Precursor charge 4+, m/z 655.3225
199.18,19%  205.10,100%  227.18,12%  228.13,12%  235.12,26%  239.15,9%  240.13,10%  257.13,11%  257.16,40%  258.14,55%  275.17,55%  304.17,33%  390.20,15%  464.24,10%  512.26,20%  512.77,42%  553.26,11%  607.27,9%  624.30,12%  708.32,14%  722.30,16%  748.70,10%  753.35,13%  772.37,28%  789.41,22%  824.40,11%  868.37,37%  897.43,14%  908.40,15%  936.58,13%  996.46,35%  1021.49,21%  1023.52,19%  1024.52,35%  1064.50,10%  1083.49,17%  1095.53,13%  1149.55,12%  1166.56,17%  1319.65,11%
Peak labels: {"275.17": "y2 +QK", "390.20": "y3 +D", "553.26": "y4 +Y", "624.30": "y5 +A", "753.35": "y6 +E", "868.37": "y7 +D", "996.46": "y8 +K", "1095.53": "y9 +V", "1166.56": "y10 +A", "897.43": "y15++", "748.70": "y19+++", "772.37": "y20+++ +A", "824.40": "y22+++ +GV", "205.10": "b2 +FG", "304.17": "b3 +V", "257.16": "y2-H2O", "258.14": "y2-NH3", "607.27": "y5-NH3", "1149.55": "y10-NH3", "1021.49": "y17-NH3++", "1064.50": "b10-H2O", "228.13": "internal GVA", "257.13": "internal QQ"}
Potential peptides:
1. FGVAGQQHWAELQAVKDEAYDQK 0.99
PTMs: none; Chemical formula: C117H172N32O37; Theoretical neutral mass: 2617.2561 Da; Precursor mass error: +1.8 ppm; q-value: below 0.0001; Taxon: Leishmania tarentolae; Residues the ladder does not order: G5-H8, W9-Q13, Q22-K23

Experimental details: Organisms in this study: Leishmania tarentolae and Trypanosoma cruzi cruzi. Enzymatic digestion was performed using trypsin. The instrument was Q Exactive, and the fragmentation method was HCD.